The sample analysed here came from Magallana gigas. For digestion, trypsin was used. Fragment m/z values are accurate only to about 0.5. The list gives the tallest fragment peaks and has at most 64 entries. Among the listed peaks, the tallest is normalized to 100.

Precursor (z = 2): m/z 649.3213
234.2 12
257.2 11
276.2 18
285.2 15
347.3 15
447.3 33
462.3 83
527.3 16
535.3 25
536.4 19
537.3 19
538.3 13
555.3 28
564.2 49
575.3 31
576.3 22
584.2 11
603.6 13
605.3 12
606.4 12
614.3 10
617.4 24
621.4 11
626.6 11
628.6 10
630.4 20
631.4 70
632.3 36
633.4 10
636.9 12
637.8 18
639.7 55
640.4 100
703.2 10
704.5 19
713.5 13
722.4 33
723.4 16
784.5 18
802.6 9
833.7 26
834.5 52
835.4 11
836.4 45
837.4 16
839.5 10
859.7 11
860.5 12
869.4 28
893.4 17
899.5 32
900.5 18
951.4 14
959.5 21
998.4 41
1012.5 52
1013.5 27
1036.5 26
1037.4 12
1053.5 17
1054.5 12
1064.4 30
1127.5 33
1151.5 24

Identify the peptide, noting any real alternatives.
GIEEM(+15.99)FLDLSK [confident, 99%]

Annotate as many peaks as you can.
234.2	y2
347.3	y3
462.3	y4
575.3	y5
722.4	y6
869.4	y7
998.4	y8
1127.5	y9
564.2	y9++
836.4	b7
951.4	b8
1064.4	b9
1151.5	b10
1036.5	a9
640.4	precursor-H2O++
723.4	y6 M+1
837.4	b7 M+1